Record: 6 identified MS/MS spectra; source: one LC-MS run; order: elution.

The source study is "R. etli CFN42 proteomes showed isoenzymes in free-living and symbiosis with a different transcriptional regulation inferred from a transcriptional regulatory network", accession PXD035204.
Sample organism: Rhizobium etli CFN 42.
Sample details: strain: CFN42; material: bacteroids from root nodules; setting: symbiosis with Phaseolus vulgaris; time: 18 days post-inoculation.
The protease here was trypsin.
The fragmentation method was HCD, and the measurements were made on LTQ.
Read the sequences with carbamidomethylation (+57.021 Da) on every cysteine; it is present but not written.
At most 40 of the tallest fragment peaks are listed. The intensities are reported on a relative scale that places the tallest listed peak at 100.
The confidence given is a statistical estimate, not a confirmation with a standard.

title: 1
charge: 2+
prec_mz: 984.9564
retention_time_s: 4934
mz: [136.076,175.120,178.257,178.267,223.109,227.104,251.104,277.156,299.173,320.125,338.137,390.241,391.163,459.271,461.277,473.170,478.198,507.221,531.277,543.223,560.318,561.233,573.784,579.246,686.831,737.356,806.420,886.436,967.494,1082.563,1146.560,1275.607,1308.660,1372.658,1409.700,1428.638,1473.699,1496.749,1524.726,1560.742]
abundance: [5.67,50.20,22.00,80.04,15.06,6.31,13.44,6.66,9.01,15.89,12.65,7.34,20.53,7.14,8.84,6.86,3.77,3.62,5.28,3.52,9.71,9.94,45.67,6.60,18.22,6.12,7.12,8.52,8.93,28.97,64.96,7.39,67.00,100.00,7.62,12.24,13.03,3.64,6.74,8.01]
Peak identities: 175.120: y1; 459.271: y4; 560.318: y5; 806.420: y7; 1146.560: y10; 573.784: y10(2+); 1275.607: y11; 1372.658: y12; 686.831: y12(2+); 1473.699: y13; 737.356: y13(2+); 1560.742: y14; 251.104: b2; 338.137: b3; 1082.563: y10-CH4SO; 1308.660: y12-CH4SO; 1409.700: y13-CH4SO; 1496.749: y14-CH4SO; 320.125: b3-H2O; 391.163: b4-H2O; 478.198: b5-H2O; 579.246: b6-H2O; 223.109: a2; 227.104: internal PE; 136.076: immonium Y
Best candidate: SYSASTPEPQDM(ox)VTGNIR
Posterior probability: 99%
Bond coverage: 11 of 17
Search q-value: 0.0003
Protein: Hypothetical conserved protein (RHE_PE00046, Q2K041)
Residues: 64-81
Protein's organism: Rhizobium etli
Neutral mass: 1967.898 Da

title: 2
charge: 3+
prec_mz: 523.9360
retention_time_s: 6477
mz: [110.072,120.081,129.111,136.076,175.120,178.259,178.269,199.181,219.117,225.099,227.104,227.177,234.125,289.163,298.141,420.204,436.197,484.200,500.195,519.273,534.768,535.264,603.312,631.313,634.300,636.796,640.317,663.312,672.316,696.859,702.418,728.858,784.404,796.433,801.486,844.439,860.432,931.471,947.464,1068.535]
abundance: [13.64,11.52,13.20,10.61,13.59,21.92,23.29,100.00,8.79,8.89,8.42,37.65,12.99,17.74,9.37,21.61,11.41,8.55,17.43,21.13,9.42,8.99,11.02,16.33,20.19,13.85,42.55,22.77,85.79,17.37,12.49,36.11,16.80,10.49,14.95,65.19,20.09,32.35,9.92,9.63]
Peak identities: 175.120: y1; 289.163: y3; 420.204: y4; 519.273: y5; 634.300: y6; 844.439: y8; 931.471: y9; 1068.535: y10; 534.768: y10(2+); 636.796: y12(2+); 672.316: y13(2+); 728.858: y14(2+); 227.177: b2; 640.317: y13-CH4SO(2+); 663.312: y13-H2O(2+); 696.859: y14-CH4SO(2+); 199.181: a2; 225.099: internal HS; 110.072: immonium H
Best candidate: ILAGM(ox)HSPLDVMGGR
Posterior probability: 90%
Could also be: ILSGMHSPLDVMGGR (10%)
More than one peptide fits the precursor and some of the fragments.
Bond coverage: 11 of 14
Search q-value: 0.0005
Protein: Phosphatase protein (RHE_CH03318, Q2K504)
Residues: 359-373
Protein's organism: Rhizobium etli
Neutral mass: 1568.786 Da

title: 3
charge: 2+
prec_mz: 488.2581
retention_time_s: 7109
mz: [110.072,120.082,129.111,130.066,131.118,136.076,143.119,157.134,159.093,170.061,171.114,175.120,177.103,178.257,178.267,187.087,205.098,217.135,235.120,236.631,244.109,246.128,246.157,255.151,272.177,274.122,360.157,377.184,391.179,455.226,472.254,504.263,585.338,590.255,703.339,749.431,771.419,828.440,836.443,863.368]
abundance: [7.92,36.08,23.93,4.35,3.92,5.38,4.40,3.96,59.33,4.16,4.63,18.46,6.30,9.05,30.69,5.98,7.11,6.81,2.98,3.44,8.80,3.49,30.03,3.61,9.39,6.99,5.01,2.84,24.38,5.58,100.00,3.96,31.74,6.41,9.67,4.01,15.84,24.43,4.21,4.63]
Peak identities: 175.120: y1; 246.157: y2; 472.254: y4; 236.631: y4(2+); 585.338: y5; 771.419: y6; 828.440: y7; 205.098: b2; 391.179: b3; 504.263: b4; 455.226: y4-NH3; 187.087: b2-H2O; 177.103: a2; 244.109: internal GW; 120.082: immonium F; 159.093: immonium W
Best candidate: FGWLPEAR
Posterior probability: 99%
Bond coverage: 6 of 7
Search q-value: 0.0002
Protein: Probable protein secretion protein, HlyD family (RHE_CH03250, Q2K572)
Residues: 28-35
Protein's organism: Rhizobium etli
Neutral mass: 974.502 Da

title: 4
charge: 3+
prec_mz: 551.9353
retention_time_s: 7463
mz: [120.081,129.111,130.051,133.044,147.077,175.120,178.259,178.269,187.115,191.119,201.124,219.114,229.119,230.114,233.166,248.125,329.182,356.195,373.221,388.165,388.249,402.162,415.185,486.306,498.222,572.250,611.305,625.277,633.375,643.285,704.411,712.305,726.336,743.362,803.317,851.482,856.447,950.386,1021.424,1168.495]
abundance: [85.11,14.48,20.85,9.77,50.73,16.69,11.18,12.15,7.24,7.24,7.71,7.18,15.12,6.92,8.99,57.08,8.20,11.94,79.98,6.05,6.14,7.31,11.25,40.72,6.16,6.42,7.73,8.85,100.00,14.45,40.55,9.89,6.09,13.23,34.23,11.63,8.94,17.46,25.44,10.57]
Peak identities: 175.120: y1; 373.221: y3; 187.115: y3(2+); 486.306: y4; 633.375: y5; 704.411: y6; 851.482: y7; 572.250: b5; 643.285: b6; 803.317: b7; 402.162: b7(2+); 950.386: b8; 1021.424: b9; 1168.495: b10; 356.195: y3-NH3; 625.277: b6-H2O; 191.119: internal FA-CO; 219.114: internal FA; 120.081: immonium F; 133.044: immonium C(cam)
Best candidate: FDHATACFAFLPTR
Posterior probability: 99%
Bond coverage: 8 of 13
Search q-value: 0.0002
Protein: RNAse D protein (rnd1, Q2KE15)
Residues: 178-191
Protein's organism: Rhizobium etli
Neutral mass: 1652.784 Da

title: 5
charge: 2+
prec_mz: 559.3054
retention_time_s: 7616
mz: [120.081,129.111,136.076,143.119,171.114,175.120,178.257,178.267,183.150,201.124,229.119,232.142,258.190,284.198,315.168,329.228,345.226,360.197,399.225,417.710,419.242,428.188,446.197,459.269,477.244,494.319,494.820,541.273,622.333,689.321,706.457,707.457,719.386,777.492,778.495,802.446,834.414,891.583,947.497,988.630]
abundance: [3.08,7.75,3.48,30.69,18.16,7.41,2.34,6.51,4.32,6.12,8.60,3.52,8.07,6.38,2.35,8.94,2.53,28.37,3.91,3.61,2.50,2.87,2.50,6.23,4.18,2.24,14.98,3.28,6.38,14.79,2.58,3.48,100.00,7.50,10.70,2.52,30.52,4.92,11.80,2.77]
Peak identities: 175.120: y1; 232.142: y2; 345.226: y3; 459.269: y4; 622.333: y5; 719.386: y6; 360.197: y6(2+); 834.414: y7; 417.710: y7(2+); 947.497: y8; 171.114: b2; 284.198: b3; 399.225: b4; 143.119: a2; 201.124: internal LD-CO; 229.119: internal LD; 136.076: immonium Y
Best candidate: GLLDPYNIGR
Posterior probability: 99%
Bond coverage: 8 of 9
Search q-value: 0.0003
Protein: Phosphopentomutase (deoB, Q2KDR4)
Residues: 201-210
Protein's organism: Rhizobium etli
Neutral mass: 1116.596 Da

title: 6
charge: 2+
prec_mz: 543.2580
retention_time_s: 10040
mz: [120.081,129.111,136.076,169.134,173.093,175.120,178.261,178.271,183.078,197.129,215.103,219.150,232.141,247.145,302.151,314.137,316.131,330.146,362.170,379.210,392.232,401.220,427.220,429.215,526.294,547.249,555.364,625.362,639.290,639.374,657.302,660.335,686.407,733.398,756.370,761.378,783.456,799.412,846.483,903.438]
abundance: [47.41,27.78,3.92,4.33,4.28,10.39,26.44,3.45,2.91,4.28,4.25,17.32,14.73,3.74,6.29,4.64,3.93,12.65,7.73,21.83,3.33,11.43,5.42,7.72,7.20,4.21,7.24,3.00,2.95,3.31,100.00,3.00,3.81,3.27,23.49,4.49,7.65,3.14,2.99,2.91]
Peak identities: 175.120: y1; 232.141: y2; 379.210: y3; 657.302: y5; 756.370: y6; 903.438: y7; 183.078: b2; 330.146: b3; 429.215: b4; 639.290: y5-H2O; 302.151: a3; 401.220: a4; 215.103: internal VD; 219.150: internal FV-CO; 247.145: internal FV; 362.170: internal FVD; 120.081: immonium F; 136.076: immonium Y
Best candidate: (pyro)-QAFVDYFGR
Posterior probability: 99%
Bond coverage: 6 of 8
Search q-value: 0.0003
Protein: Glutathione S-transferase protein (gstch8, Q2K7T6)
Residues: 176-184
Protein's organism: Rhizobium etli
Neutral mass: 1084.501 Da